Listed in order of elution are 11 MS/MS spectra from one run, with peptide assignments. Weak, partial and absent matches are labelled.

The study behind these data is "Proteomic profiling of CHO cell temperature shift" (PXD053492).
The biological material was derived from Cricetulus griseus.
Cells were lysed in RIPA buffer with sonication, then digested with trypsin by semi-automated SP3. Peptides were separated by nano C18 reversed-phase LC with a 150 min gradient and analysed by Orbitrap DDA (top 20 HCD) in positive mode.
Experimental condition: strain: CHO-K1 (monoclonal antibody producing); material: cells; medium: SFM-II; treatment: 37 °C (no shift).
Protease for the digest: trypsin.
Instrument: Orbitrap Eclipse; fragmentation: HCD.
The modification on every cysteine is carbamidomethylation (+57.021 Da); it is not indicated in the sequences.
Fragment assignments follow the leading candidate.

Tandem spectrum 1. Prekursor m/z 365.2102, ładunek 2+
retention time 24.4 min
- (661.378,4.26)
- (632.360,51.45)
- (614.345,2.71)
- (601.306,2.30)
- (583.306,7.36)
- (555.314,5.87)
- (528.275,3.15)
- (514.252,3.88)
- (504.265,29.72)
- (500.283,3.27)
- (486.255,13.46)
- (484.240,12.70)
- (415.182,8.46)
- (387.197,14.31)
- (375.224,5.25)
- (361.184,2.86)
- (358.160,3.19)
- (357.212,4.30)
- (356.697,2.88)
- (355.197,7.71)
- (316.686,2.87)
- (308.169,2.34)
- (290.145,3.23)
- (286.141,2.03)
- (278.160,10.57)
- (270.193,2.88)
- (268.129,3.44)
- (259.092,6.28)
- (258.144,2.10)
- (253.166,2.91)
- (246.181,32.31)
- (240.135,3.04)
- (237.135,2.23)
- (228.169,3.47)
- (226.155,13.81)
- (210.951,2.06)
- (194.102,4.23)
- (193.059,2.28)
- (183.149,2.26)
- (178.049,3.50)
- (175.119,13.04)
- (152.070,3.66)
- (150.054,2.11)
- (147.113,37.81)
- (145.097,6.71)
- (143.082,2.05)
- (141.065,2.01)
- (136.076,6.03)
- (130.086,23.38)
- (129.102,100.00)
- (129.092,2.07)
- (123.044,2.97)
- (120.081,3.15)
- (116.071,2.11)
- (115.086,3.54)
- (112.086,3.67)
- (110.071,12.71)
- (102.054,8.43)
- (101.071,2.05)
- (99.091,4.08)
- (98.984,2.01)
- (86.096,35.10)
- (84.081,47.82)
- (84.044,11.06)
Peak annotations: none
Possible identities: unidentified

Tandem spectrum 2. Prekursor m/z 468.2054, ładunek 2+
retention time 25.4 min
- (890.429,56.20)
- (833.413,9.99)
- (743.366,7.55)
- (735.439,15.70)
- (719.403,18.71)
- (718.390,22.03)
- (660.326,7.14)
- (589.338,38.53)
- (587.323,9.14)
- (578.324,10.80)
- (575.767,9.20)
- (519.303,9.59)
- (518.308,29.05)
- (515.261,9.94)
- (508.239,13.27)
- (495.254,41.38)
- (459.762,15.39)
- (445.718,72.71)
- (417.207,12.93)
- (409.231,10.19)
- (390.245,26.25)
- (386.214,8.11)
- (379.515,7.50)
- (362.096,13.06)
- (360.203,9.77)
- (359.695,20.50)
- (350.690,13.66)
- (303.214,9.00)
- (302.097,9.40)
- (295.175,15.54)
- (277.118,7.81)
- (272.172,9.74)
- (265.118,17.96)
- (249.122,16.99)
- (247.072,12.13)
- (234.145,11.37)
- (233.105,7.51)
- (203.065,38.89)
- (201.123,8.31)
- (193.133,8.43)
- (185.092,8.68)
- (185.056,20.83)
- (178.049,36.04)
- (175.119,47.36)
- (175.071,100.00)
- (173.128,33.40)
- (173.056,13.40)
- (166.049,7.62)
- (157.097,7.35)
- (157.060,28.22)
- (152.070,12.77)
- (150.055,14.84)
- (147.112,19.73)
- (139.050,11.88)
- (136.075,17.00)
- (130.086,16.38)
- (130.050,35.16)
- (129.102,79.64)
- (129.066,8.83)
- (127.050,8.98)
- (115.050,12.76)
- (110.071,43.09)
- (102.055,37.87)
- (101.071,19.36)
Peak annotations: none
Possible identities: unassigned

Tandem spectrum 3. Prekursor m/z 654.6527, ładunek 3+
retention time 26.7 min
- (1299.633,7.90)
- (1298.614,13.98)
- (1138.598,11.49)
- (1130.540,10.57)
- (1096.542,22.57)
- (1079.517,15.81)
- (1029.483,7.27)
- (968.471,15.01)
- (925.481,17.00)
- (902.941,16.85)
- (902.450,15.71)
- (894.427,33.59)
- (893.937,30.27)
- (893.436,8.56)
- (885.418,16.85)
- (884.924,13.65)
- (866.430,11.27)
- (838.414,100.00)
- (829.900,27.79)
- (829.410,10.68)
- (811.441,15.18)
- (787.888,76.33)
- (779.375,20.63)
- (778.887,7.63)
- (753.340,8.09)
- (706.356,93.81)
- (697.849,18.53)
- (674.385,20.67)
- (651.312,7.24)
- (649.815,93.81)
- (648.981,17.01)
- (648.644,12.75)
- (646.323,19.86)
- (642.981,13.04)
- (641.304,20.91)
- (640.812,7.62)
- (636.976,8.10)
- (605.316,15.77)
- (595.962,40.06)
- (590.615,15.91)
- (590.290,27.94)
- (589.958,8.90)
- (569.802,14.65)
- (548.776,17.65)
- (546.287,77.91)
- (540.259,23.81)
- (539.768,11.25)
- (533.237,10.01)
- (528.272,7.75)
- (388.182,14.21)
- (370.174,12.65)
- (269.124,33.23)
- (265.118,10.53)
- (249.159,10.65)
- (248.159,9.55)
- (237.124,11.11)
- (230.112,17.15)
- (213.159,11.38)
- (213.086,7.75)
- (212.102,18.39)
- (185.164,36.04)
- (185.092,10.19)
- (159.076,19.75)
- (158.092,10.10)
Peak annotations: none
Possible identities: no reliable match

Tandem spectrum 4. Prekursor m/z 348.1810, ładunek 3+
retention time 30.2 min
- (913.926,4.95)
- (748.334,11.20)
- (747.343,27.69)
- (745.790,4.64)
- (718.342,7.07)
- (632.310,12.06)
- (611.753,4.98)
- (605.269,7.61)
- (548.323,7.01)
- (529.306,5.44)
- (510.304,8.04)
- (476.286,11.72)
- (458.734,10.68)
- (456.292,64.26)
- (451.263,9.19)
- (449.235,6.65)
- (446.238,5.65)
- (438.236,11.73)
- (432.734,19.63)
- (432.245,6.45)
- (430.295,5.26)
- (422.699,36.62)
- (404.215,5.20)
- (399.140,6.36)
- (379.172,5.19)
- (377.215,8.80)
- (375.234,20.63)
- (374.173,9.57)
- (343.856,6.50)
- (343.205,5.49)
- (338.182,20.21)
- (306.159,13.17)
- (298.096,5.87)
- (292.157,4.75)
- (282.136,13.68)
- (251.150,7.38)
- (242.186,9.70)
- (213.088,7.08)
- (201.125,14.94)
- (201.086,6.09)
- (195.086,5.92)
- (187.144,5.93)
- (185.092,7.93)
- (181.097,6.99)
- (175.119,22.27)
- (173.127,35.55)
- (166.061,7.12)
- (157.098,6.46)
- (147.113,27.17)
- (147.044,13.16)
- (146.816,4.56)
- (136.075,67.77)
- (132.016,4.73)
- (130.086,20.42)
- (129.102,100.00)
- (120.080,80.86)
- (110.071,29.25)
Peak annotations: none
Possible identities: unknown

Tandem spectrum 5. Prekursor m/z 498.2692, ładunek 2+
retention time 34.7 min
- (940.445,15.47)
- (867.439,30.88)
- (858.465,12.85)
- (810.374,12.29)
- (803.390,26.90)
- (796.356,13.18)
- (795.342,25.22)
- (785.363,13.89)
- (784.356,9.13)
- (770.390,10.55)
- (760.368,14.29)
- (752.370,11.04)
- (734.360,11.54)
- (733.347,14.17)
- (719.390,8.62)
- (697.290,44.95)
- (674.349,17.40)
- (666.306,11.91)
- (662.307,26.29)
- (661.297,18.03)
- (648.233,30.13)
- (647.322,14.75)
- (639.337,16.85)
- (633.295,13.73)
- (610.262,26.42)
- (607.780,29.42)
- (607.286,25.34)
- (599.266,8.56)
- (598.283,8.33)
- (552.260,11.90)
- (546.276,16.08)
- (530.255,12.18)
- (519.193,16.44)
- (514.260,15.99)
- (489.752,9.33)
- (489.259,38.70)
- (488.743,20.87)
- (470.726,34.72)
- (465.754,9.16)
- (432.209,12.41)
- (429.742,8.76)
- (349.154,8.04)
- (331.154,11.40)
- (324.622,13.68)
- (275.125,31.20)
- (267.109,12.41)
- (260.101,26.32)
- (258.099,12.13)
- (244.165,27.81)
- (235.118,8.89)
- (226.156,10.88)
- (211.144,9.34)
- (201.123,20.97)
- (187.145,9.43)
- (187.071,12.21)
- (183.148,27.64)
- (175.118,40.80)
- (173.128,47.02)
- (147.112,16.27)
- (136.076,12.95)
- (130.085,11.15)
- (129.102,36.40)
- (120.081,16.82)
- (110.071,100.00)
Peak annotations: y1 (175.118), parent-H2O^2 (489.259), y7 (867.439), y5 (639.337), Imm-Y (136.076), y6-H2O (752.370), b2 (226.156), y6 (770.390), parent-NH3^2 (489.752)
Possible identities:
1. KPMTSYLR (confidence 70%)
2. HPEQIFPK (confidence 10%)
3. other (confidence 20%)
More than one sequence is compatible with the scan.
Further peaks fit a co-eluting peptide: HHEDEIQYHEQEIER/4 at m/z 498.73, with b2 (275.125), b4 (519.193), b5 (648.233), y5 (674.349), y6 (803.390), y7 (940.445)

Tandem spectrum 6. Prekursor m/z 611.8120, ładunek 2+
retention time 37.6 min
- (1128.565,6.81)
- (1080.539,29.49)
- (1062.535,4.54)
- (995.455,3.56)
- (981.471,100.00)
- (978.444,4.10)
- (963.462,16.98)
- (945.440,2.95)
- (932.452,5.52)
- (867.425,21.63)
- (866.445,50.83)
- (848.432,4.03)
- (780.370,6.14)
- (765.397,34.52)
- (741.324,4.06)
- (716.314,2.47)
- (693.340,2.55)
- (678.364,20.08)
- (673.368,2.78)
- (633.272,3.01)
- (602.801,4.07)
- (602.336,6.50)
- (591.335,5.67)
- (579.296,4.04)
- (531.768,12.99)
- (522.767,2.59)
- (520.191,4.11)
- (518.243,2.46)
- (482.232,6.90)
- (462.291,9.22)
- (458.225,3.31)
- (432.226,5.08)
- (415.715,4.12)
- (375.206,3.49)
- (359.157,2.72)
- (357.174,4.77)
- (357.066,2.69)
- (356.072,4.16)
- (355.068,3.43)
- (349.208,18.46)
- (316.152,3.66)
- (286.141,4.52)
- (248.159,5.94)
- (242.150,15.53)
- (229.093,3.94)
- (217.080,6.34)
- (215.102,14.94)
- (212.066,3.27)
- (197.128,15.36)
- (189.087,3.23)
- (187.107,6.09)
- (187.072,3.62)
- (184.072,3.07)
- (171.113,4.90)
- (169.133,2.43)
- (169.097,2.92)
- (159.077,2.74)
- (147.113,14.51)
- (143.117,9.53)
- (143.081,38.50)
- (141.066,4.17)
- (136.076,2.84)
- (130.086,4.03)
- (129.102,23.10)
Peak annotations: none
Possible identities: unidentified

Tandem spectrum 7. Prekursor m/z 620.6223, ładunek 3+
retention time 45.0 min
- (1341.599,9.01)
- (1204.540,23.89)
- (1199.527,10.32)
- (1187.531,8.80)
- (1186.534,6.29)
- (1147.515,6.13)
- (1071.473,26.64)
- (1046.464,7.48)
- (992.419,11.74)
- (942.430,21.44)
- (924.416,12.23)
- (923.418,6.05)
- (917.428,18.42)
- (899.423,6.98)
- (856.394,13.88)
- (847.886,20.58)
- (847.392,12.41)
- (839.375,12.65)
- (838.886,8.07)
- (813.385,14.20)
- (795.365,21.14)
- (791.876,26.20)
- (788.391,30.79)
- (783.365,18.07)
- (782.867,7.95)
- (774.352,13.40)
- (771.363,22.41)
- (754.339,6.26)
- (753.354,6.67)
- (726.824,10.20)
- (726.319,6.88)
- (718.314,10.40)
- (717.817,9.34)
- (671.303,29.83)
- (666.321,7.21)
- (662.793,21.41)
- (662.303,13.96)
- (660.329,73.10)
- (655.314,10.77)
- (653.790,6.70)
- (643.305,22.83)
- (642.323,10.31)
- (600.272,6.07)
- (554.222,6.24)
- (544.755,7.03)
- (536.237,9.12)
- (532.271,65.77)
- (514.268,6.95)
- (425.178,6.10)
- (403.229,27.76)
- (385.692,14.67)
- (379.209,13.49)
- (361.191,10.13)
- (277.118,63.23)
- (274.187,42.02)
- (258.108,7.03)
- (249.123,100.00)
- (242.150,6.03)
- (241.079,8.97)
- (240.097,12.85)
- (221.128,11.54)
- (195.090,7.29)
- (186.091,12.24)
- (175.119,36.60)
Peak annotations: none
Possible identities: unknown

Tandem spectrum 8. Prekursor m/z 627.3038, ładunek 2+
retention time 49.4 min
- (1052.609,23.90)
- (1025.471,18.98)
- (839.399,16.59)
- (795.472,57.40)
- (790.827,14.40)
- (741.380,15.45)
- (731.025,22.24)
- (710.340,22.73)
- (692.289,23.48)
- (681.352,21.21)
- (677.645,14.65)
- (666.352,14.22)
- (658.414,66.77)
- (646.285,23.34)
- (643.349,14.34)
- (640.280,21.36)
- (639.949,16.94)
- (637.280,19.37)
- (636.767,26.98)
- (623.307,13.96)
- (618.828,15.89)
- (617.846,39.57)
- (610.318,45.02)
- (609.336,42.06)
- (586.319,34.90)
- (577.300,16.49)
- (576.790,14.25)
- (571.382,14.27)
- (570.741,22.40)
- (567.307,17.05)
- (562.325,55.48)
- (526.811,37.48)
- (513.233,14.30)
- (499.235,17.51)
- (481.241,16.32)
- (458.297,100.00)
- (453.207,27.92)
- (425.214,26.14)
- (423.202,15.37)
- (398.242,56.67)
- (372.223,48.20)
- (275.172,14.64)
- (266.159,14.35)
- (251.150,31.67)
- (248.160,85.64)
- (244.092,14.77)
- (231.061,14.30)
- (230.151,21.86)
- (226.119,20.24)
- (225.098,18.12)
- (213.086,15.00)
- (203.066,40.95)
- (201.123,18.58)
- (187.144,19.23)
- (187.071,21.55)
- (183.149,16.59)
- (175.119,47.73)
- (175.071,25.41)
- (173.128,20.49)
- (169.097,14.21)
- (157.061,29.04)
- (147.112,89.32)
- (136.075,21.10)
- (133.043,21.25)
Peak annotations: none
Possible identities: not identified
Part of the spectrum fits: SDLHKEEGEDDQAGSIHSLPLTK/4 at m/z 627.31, with y1 (147.112), b2 (203.066), y2 (248.160), b4 (453.207), y4 (458.297), y5 (571.382), y6 (658.414), y7 (795.472), y10 (1052.609)

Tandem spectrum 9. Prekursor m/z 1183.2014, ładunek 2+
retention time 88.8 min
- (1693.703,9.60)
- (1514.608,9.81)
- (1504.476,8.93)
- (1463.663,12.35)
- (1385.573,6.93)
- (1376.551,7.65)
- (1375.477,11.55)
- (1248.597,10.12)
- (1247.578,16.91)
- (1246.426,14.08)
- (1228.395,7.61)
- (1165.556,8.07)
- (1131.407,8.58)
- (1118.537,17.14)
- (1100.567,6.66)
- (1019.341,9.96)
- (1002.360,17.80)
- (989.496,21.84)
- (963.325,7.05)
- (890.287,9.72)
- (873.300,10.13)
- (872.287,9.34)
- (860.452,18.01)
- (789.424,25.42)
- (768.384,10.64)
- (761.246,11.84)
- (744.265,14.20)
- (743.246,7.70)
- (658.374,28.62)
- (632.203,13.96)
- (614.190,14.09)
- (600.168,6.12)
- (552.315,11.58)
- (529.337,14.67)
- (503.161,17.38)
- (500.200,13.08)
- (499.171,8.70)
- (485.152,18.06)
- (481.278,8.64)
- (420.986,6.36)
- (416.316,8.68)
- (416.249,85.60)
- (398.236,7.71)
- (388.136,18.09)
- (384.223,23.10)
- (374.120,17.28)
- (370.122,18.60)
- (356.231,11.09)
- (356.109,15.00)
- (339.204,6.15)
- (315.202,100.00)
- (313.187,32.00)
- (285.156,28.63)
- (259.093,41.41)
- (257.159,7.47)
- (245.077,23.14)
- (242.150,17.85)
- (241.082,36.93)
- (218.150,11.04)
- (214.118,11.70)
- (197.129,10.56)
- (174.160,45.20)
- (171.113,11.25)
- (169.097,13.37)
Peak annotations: none
Possible identities: not identified

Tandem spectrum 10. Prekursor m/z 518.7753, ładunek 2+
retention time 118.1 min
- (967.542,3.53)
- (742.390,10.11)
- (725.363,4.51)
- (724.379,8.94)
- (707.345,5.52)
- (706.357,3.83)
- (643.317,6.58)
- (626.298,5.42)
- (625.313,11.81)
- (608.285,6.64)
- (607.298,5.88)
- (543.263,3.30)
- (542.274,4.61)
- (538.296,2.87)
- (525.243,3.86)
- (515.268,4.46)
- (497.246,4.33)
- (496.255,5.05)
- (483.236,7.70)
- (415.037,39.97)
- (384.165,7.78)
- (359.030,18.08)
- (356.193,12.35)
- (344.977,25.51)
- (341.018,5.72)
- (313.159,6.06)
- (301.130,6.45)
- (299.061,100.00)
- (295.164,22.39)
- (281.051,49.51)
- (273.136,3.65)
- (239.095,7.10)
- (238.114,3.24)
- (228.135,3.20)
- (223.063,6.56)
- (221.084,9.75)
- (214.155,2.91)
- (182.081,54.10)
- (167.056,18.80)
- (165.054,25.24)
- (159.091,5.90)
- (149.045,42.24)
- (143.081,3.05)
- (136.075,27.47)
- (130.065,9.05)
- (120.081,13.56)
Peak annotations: none
Possible identities: not identified

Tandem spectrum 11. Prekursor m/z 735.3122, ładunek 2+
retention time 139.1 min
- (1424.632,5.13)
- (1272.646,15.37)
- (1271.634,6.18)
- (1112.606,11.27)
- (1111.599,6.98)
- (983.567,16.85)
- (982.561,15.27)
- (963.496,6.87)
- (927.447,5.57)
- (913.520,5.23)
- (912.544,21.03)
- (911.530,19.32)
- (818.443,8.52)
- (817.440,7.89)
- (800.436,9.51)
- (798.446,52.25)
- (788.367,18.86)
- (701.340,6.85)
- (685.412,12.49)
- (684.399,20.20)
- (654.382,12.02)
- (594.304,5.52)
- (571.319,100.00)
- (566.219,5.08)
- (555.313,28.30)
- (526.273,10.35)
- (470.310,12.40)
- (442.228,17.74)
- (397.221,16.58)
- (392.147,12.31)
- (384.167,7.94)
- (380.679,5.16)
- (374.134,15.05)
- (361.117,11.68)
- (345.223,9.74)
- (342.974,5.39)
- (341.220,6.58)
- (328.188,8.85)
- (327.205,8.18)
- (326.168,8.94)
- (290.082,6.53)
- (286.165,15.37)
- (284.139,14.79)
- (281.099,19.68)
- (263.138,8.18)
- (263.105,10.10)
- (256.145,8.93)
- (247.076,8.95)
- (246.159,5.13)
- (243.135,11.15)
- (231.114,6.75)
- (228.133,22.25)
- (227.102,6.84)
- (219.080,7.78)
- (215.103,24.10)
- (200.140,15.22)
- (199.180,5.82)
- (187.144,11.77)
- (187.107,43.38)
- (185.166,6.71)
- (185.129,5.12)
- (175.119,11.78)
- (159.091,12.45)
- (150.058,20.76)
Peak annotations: none
Possible identities: unknown
Part of the spectrum fits: DVLNLVYLCEALNLPEVAR/3 at m/z 734.39, with y1 (175.119), b2 (215.103), b3 (328.188), y3 (345.223), b4 (442.228), b5 (555.313), y5 (571.319), b6 (654.382), y6 (684.399), y7 (798.446), b7 (817.440), y8 (911.530), y11 (1271.634)